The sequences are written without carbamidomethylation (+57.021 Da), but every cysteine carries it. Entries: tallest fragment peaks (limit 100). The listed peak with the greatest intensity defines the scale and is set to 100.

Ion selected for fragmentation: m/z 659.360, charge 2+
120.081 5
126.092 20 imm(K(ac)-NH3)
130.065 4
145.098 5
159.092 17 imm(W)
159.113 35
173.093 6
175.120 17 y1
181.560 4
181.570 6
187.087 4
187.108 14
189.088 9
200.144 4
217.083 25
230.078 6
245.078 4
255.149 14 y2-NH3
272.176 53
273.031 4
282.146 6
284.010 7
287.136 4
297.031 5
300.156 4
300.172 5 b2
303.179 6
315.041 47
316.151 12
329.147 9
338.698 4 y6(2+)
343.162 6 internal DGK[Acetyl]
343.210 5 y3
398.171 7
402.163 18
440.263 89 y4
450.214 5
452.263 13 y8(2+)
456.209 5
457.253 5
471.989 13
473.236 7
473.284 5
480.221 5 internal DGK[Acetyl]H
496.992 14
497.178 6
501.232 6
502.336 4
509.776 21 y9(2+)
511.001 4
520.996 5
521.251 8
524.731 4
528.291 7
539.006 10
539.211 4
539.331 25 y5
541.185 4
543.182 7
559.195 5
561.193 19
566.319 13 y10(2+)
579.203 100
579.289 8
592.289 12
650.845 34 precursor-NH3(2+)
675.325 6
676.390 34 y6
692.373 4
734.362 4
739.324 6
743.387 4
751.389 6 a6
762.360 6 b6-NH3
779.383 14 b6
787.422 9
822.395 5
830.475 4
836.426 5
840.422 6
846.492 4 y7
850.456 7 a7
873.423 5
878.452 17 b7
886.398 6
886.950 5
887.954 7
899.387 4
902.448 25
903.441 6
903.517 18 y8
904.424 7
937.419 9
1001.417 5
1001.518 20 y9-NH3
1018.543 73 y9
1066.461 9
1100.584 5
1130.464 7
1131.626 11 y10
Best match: WIDGK[Acetyl]HVPAPR
Estimated probability: 99%
Mods: acetylation on K5 | Chemical formula: C61H92N18O15 | Theoretical neutral mass: 1316.6990 Da | Organism: Saccharomyces cerevisiae | Neutral mass: 1316.705 Da | Stretches of unproven order: A9-P10

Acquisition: The sample was sourced from Saccharomyces cerevisiae. Recorded for this sample: material: cells; medium: medium lacking leucine and uracil. The protease here was trypsin. Spectra were recorded on Orbitrap Eclipse using HCD fragmentation.